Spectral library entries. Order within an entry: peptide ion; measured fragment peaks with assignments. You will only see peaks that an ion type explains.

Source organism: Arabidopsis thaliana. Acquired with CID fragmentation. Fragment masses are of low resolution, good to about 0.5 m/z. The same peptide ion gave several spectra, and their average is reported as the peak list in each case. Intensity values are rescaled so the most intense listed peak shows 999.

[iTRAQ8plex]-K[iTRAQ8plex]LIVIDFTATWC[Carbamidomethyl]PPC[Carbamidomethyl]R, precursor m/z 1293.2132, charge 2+
529.2 529 y(4)
689.4 330 y(5)
737.7 821 b(1)
850.7 525 b(2)
868.6 495 y(14) 2+
875.5 325 y(6)
963.7 784 b(3)
964.7 244 b(3) isotope
976.4 370 y(7)
1047.5 302 y(8)
1062.7 724 b(4)
1063.8 248 b(4) isotope
1148.4 377 y(9)
1175.8 814 b(5)
1176.8 244 b(5) isotope
1273.9 345 b(6)-NH3
1274.8 255 b(6)-NH3 isotope
1410.7 631 y(11)
1411.7 479 y(11) isotope
1438.0 199 b(7)
1523.7 572 y(12)
1524.6 354 y(12) isotope
1622.7 935 y(13)
1623.8 622 y(13) isotope
1693.0 199 b(10)-H2O
1736.0 486 y(14)
1736.9 358 y(14) isotope
1849.0 999 y(15)
1849.9 861 y(15) isotope
Probability: 99%